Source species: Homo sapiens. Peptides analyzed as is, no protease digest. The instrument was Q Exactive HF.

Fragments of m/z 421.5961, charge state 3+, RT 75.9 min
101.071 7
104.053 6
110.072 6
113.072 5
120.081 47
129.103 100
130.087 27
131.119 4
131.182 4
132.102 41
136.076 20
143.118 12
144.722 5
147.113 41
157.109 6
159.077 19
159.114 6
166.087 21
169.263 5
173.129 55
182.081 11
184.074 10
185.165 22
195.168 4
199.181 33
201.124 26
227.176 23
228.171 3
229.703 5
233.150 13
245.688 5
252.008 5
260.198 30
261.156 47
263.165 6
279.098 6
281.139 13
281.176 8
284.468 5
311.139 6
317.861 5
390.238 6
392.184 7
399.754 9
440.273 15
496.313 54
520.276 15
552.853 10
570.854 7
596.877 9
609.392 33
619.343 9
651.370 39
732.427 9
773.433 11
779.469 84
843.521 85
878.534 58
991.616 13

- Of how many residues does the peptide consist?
  The peptide is 11 residues long.

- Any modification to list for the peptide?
  No, none.

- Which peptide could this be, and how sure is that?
  ASILVKDYILK (99%)

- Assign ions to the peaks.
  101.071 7 ?
104.053 6 ?
110.072 6 ?
113.072 5 ?
120.081 47 ?
129.103 100 y1-H2O
130.087 27 y1-NH3
131.119 4 ?
131.182 4 ?
132.102 41 ?
136.076 20 imm Y
143.118 12 ?
144.722 5 ?
147.113 41 y1
157.109 6 ?
159.077 19 b2
159.114 6 ?
166.087 21 ?
169.263 5 ?
173.129 55 ?
182.081 11 ?
184.074 10 ?
185.165 22 ?
195.168 4 ?
199.181 33 ?
201.124 26 ?
227.176 23 ?
228.171 3 ?
229.703 5 ?
233.150 13 ?
245.688 5 ?
252.008 5 ?
260.198 30 y2
261.156 47 ?
263.165 6 ?
279.098 6 ?
281.139 13 ?
281.176 8 ?
284.468 5 ?
311.139 6 ?
317.861 5 ?
390.238 6 y6^2
392.184 7 int DYI
399.754 9 ?
440.273 15 ?
496.313 54 y8^2
520.276 15 int KDYI
552.853 10 y9^2
570.854 7 ?
596.877 9 ?
609.392 33 ?
619.343 9 ?
651.370 39 y5
732.427 9 ?
773.433 11 ?
779.469 84 y6
843.521 85 ?
878.534 58 y7
991.616 13 y8

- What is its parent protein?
  Serine/threonine-protein phosphatase 6 regulatory ankyrin repeat subunit A (ANKRD28, O15084), residues 607 to 617.

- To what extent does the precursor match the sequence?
  Taking 421.5955 as the calculated m/z, the error equals +1.5 ppm.

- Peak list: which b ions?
  b2.